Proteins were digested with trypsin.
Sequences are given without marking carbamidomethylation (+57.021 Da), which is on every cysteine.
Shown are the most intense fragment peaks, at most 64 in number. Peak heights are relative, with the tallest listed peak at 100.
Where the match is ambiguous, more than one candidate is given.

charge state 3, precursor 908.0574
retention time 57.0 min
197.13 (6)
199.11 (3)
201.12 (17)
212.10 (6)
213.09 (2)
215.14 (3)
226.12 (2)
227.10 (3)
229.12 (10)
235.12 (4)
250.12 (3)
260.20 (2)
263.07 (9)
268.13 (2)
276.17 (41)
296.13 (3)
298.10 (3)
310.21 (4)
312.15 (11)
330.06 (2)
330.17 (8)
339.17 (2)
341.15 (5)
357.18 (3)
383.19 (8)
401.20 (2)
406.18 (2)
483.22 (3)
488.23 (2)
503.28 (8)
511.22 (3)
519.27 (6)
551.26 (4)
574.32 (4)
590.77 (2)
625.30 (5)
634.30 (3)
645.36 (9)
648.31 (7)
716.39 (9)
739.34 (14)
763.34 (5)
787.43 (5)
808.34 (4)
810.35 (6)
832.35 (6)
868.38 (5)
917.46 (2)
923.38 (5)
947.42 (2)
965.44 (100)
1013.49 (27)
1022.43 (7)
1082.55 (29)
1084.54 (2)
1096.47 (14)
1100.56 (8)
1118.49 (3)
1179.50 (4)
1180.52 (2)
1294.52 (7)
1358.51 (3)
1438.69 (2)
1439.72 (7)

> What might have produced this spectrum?
DPHGNIECVQTLDM(ox)MPENFSDTR
Estimated confidence: high, 95%

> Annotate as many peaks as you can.
* 276.17 = y2
* 625.30 = y5
* 739.34 = y6
* 868.38 = y7
* 965.44 = y8
* 483.22 = y8 2+
* 1096.47 = y9
* 1358.51 = y11
* 213.09 = b2
* 634.30 = b6
* 763.34 = b7
* 923.38 = b8
* 1022.43 = b9
* 947.42 = y8-H2O
* 197.13 = internal TL-H2O
* 199.11 = internal PE-CO
* 201.12 = internal LD-CO
* 215.14 = internal TL
* 227.10 = internal PE
* 229.12 = internal LD
* 235.12 = internal PH
* 263.07 = internal DM(ox)
* 312.15 = internal TLD-H2O
* 330.17 = internal TLD
* 339.17 = internal NIE-H2O
* 341.15 = internal PEN
* 357.18 = internal NIE
* 406.18 = internal PHGN
* 519.27 = internal PHGNI
* 648.31 = internal PHGNIE